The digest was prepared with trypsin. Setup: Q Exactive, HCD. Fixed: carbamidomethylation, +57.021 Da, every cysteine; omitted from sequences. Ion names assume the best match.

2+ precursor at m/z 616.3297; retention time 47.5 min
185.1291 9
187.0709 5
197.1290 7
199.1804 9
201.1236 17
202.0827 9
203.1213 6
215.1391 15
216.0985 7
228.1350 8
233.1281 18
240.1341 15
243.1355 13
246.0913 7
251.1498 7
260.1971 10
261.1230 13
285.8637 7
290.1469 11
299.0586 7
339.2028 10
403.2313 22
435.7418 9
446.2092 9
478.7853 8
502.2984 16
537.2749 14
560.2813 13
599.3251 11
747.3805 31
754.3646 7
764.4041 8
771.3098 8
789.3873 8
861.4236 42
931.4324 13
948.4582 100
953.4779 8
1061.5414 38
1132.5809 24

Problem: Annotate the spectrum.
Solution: 290.1469: y2, 403.2313: y3, 502.2984: y4, 747.3805: y6, 861.4236: y7, 948.4582: y8, 1061.5414: y9, 1132.5809: y10, 931.4324: y8-NH3, 185.1291: internal AL, 201.1236: internal LS, 202.0827: internal SN, 246.0913: internal NM, 446.2092: internal LSNM

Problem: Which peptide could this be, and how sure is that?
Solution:
1) VALSNMNVIDR (confidence 0.99)